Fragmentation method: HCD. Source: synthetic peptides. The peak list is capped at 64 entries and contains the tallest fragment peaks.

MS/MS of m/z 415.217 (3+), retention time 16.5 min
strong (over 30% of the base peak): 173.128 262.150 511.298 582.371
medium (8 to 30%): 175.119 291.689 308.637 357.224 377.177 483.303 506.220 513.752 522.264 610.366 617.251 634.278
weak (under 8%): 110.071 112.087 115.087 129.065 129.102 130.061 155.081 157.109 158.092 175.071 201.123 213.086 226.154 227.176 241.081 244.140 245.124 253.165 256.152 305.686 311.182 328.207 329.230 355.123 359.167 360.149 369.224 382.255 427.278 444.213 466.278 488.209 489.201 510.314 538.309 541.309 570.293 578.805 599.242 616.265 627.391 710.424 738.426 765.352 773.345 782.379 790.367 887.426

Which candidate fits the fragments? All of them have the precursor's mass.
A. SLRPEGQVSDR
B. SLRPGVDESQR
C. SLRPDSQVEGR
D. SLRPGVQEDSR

Option D, SLRPGVQEDSR.

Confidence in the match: very high, 99%
Fragment matches: R-NH3 immonium at 112.087, internal PG at 155.081, y1-H2O at 157.109, y1-NH3 at 158.092, a2 at 173.128, y1 at 175.119, b2 at 201.123, y2-H2O at 244.140, y2-NH3 at 245.124, b5++ at 256.152, y2 at 262.150, b6++ at 305.686, y5-H2O++ at 308.637, internal RPG at 311.182, a3 at 329.230, b3 at 357.224, y3-H2O at 359.167, y3-NH3 at 360.149, y3 at 377.177, y8++ at 444.213, a5 at 483.303, y4-H2O at 488.209, y4 at 506.220, b5 at 511.298, y9-NH3++ at 513.752, y9++ at 522.264, y10-NH3++ at 570.293, y10++ at 578.805, a6 at 582.371, b6 at 610.366, y5-H2O at 616.265, y5-NH3 at 617.251, y5 at 634.278, a7 at 710.424, b7 at 738.426, y7-NH3 at 773.345, y7 at 790.367, y8 at 887.426